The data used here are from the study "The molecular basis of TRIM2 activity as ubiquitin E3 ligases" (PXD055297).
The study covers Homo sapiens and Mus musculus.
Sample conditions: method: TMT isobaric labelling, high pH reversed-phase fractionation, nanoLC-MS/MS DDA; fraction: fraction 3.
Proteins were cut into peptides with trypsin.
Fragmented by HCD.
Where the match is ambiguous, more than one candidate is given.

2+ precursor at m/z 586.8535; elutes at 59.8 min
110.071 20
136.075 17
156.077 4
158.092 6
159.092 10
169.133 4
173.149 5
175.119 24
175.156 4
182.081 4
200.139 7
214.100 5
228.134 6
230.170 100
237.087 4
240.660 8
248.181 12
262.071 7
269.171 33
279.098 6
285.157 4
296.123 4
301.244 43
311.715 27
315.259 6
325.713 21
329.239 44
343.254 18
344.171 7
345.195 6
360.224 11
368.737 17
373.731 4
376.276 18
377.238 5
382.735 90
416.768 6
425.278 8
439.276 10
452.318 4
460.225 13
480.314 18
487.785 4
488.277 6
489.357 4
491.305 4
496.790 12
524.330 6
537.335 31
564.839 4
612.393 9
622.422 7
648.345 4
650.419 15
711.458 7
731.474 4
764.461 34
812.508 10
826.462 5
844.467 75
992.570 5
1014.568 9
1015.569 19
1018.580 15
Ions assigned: y1 +R (175.119), y5 (648.345), y7 +PV (844.467), b1 +[TMT6plex]-V (329.239), b4 +PVS (612.393), b5 +V (711.458), b6 +T (812.508), y1-NH3 (158.092), y2-NH3 (344.171), y7-H2O (826.462), a1 (301.244), imm(W) (159.092), whole tag (230.170)
Candidate peptides:
1) [TMT6plex]-VPVSVTWR (very high, 99%)
Modifications: a TMT 6/10/11-plex tag on the N-terminus | Error: +0.7 ppm | Intensity explained: 36% | Cleavages seen: 6 of 7 | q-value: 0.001 | Precursor neutral mass: 1171.692 Da | Residues the ladder does not order: P2-V3